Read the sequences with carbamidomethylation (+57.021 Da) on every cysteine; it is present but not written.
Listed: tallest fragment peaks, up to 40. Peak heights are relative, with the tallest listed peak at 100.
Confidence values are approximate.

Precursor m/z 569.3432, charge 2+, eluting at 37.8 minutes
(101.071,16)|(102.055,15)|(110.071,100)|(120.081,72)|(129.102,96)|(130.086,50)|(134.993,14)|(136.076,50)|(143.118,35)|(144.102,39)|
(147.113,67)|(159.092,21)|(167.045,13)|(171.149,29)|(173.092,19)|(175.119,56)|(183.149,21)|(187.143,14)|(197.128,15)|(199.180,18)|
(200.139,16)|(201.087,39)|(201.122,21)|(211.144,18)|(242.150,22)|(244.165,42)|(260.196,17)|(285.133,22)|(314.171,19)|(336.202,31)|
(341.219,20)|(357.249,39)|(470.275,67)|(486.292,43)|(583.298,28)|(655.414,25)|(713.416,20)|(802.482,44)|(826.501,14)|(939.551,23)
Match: VVHFANLPIK
Confidence: 99%
PTMs: none
Elemental formula: C55H88N14O12
Theoretical neutral mass: 1136.6706 Da
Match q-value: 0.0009
Precursor neutral mass: 1136.672 Da
Order not shown by the fragments: A5-L7
Fragment matches:
imm. H	110.071
imm. F	120.081
y(1)-H2O+	129.102
y(1)-NH3+	130.086
y(1)+	147.113
a(2)+	171.149
internal LP-CO	183.149
internal LP	211.144
y(2)+	260.196
internal HF	285.133
b(3)+	336.202
y(3)+	357.249
y(8)++	470.275
y(6)+	655.414
y(7)+	802.482
y(8)+	939.551

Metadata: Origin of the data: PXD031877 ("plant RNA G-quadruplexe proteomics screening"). Organism of origin: Arabidopsis thaliana. Conditions of this sample: material: 7-day-old seedling lysate. The proteins had been digested by trypsin. Recorded on Q Exactive HF-X.